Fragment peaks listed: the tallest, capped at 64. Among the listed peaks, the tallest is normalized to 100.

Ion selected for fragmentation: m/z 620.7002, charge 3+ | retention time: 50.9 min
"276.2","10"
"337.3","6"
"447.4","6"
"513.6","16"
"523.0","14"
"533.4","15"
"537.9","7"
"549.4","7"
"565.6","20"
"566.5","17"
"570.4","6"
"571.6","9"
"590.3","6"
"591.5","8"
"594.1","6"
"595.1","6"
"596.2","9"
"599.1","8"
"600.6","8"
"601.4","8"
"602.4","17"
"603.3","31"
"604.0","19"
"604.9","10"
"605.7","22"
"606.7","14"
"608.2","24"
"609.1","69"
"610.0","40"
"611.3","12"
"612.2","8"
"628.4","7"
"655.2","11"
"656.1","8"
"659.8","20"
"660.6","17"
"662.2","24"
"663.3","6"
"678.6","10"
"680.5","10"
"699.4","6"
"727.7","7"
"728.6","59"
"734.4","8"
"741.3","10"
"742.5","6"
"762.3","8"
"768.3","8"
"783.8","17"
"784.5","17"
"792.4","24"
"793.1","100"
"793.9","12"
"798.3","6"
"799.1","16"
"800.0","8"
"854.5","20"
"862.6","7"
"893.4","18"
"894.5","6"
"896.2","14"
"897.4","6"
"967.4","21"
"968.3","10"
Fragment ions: 337.3 y3 +AIK[+6.0201] | 662.2 y6 +PVE | 893.4 y8 +PK[+6.0201] | 447.4 y8++ | 603.3 y11++ +IQA | 659.8 y12++ +I | 728.6 y13++ +H | 793.1 y14++ +E | 276.2 b2 +FQ | 655.2 b5 +EHI | 768.3 b6 +I | 896.2 b7 +Q | 967.4 b8 +A | 762.3 b13++ | 854.5 b15++ +AI | 663.3 y6 isotope | 894.5 y8 isotope | 897.4 b7 isotope | 968.3 b8 isotope
Proposed sequence: FQEHIIQAPK[+6.0201]PVEAIK[+6.0201]
How sure: 0.99
Modified residues: a heavy SILAC label on K10 and a heavy SILAC label on K16
Mass error: +4.3 ppm
Intensity explained: 39%
Bond coverage: 10 of 15
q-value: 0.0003
Protein match: Cysteine and histidine-rich domain-containing protein 1 (Chordc1, Q9D1P4)
Residues: 92-107
Precursor neutral mass: 1859.079 Da
Residues the ladder does not order: F1-Q2, P9-K10, P11-E13, A14-I15

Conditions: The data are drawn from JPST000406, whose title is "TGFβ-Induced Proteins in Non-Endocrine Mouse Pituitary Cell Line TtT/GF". The sample was prepared from Mus musculus. Sample conditions: strain: TtT/GF; material: cultured cells; silac mix: vehicle (light) and SB431542 TGFβ receptor I inhibitor (heavy); fraction: fraction 14. Digestion of the proteins employed trypsin. The instrument in this experiment was LTQ Orbitrap. Fragment masses are of low resolution, good to about 0.5 m/z.